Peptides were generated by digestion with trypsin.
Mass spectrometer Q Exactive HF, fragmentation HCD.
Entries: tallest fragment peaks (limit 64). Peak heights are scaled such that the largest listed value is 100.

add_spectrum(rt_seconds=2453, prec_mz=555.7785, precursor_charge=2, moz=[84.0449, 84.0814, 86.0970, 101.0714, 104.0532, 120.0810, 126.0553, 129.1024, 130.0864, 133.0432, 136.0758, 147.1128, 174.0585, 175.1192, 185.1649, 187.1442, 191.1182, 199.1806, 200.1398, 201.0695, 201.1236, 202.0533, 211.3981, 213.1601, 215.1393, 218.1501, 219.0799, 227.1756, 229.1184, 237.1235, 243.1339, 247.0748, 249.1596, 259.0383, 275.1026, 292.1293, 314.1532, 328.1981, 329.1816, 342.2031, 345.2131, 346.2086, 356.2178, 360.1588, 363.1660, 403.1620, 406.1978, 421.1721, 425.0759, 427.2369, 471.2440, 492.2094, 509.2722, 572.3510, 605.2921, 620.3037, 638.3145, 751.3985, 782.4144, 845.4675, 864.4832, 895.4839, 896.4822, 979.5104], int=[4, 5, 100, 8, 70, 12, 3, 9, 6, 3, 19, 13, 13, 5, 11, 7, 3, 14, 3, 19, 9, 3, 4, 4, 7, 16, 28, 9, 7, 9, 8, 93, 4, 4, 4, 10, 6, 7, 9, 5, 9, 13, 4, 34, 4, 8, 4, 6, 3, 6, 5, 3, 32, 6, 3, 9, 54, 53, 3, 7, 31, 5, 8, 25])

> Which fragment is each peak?
147.1128: y1, 218.1501: y2, 346.2086: y3, 509.2722: y4, 638.3145: y5, 751.3985: y6, 864.4832: y7, 979.5104: y8, 247.0748: b2, 360.1588: b3, 129.1024: y1-H2O, 130.0864: y1-NH3, 200.1398: y2-H2O, 201.1236: y2-NH3, 328.1981: y3-H2O, 329.1816: y3-NH3, 620.3037: y5-H2O, 219.0799: a2, 199.1806: internal LL-CO, 215.1393: internal LE-CO, 227.1756: internal LL, 229.1184: internal DL, 243.1339: internal LE, 292.1293: internal YQ, 342.2031: internal DLL, 356.2178: internal LLE, 363.1660: internal YQA, 403.1620: internal EYQ-H2O, 406.1978: internal LEY, 421.1721: internal EYQ, 471.2440: internal DLLE, 492.2094: internal EYQA, 84.0449: E-H2O immonium, 84.0814: K-NH3 immonium, 86.0970: L/I immonium, 101.0714: Q immonium, 104.0532: M immonium, 136.0758: Y immonium

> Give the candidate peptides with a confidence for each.
MDLLEYQAK [99%]

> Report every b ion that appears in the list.
b2 and b3.

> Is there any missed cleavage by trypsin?
No missed cleavages.